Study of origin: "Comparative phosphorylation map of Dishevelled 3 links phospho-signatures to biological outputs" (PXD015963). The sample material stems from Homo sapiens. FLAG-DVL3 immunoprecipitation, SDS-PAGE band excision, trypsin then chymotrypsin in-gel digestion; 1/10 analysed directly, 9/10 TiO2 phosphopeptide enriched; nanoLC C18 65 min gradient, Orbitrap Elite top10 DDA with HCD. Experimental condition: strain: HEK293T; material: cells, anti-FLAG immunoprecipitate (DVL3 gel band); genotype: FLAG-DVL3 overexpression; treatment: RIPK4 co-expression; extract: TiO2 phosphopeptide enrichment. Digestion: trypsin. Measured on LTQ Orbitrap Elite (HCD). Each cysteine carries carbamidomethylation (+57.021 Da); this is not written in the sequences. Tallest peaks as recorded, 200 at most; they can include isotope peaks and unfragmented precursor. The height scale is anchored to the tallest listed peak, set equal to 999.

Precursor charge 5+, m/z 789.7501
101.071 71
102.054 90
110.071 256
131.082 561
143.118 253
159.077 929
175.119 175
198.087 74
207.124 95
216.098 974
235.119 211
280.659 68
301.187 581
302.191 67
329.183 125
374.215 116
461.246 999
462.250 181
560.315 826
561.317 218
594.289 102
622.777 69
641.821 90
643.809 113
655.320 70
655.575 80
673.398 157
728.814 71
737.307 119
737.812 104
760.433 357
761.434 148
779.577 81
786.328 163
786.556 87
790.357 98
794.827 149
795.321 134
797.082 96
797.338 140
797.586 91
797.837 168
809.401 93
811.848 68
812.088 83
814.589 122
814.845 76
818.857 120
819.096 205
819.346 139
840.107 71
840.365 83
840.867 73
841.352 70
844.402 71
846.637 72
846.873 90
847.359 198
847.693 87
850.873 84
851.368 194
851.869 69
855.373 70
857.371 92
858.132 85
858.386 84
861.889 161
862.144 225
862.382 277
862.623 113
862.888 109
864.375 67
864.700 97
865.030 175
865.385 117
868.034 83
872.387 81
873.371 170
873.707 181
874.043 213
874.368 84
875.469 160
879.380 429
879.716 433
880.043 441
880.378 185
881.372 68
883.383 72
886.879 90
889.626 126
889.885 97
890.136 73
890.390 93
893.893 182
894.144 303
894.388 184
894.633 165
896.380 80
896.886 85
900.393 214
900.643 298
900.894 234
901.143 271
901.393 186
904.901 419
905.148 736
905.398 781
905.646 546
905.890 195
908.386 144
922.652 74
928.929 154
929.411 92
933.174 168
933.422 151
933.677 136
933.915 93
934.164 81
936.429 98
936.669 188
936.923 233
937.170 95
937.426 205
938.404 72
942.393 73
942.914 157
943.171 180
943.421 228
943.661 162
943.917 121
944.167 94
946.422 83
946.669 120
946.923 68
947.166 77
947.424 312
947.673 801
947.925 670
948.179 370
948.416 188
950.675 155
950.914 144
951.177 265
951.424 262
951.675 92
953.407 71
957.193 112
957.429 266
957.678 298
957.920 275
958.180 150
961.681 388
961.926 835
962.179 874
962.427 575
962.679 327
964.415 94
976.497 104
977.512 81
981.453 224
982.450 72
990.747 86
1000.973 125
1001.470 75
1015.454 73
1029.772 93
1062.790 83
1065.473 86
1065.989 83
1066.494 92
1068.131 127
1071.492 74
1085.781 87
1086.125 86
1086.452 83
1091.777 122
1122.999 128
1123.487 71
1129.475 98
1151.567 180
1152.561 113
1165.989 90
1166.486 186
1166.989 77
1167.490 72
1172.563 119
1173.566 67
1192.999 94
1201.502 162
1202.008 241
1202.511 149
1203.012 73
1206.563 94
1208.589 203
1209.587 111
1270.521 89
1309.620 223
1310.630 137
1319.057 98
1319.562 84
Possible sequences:
- TGGIGDSRPPSFHPHAGGGSQENLDNDTETDSLVSAQR with a calcium ion in place of two protons (+37.947 Da); the site is not settled, probable, 90%
Protein: Segment polarity protein dishevelled homolog DVL-3 (DVL3, Q92997)
Residues: 106-143
Neutral mass: 3943.714 Da
Marked peaks: imm Q (101.071), imm E (102.054), imm H (110.071), a2+ (131.082), b2+ (159.077), y1+ (175.119), b3-H2O+ (198.087), b3+ (216.098), y5++ (280.659), a4+ (301.187), a4+ 13C (302.191), b4+ (329.183), y3+ (374.215), y4+ (461.246), y4+ 13C (462.250), y5+ (560.315), y5+ 13C (561.317), y11++ (622.777), b13++ (655.320), y6+ (673.398), y13++ (737.307), y13++ 13C (737.812), y7+ (760.433), y7+ 13C (761.434), y14++ (794.827), y15++ (851.368), y15++ 13C (851.869), y8+ (875.469), y25+++ (879.380), y25+++ 13C (879.716), y25+++ 13C2 (880.043), y25+++ 13C3 (880.378), y16++ (908.386), y9+ (976.497), b21++ (1000.973), b21++ 13C (1001.470), y22++ (1165.989), y22++ 13C (1166.486), y22++ 13C2 (1166.989), y22++ 13C3 (1167.490), b12+ (1172.563), b12+ 13C (1173.566), y23-NH3++ (1192.999), y23++ (1201.502), y23++ 13C (1202.008), y23++ 13C2 (1202.511), y23++ 13C3 (1203.012), b13+ (1309.620), b13+ 13C (1310.630)